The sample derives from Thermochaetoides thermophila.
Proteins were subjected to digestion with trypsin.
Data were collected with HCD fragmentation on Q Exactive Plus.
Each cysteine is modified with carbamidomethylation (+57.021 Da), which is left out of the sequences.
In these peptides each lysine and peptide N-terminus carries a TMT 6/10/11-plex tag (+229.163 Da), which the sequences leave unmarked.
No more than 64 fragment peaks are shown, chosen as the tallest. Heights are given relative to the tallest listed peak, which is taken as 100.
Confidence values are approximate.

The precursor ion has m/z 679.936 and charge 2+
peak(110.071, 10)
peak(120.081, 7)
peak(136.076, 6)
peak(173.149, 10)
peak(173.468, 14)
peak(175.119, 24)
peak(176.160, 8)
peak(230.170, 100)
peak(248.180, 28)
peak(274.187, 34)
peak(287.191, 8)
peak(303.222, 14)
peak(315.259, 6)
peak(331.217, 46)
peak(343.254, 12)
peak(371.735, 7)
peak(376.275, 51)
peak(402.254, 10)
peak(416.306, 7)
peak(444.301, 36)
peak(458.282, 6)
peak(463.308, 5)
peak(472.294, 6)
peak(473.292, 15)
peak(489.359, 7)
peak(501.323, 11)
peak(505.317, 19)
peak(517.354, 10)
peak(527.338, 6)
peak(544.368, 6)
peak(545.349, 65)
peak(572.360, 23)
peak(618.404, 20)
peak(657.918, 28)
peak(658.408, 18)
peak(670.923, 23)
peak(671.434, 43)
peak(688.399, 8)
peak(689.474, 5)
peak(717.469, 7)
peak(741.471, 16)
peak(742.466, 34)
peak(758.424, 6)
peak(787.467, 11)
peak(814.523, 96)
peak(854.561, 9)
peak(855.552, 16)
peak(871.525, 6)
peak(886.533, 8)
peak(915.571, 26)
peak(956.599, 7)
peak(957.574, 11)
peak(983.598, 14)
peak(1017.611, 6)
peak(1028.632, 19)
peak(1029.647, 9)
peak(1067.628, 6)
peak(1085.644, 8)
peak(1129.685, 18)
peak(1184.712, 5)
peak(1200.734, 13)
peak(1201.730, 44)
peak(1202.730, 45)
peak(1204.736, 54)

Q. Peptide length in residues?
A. 8 residues.

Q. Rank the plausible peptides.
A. TLTPVLEK
Match probability: 99%
Alternative assignments: none

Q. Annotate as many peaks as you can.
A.
376.275 y1
505.317 y2
618.404 y3
717.469 y4
814.523 y5
915.571 y6
331.217 b1
444.301 b2
545.349 b3
741.471 b5
854.561 b6
983.598 b7
527.338 b3-H2O
303.222 a1
416.306 a2
517.354 a3
230.170 tag ion
Further peaks fit a co-eluting peptide: TAAVVAITEVR [z=2] - y1 175.119, y2 274.187, b2 402.254, b3 473.292, b4 572.360, y6 688.399, b6 742.466, y7 787.467, b7 855.552, y8 886.533, b8 956.599, y9 957.574, b9 1085.644, b10 1184.712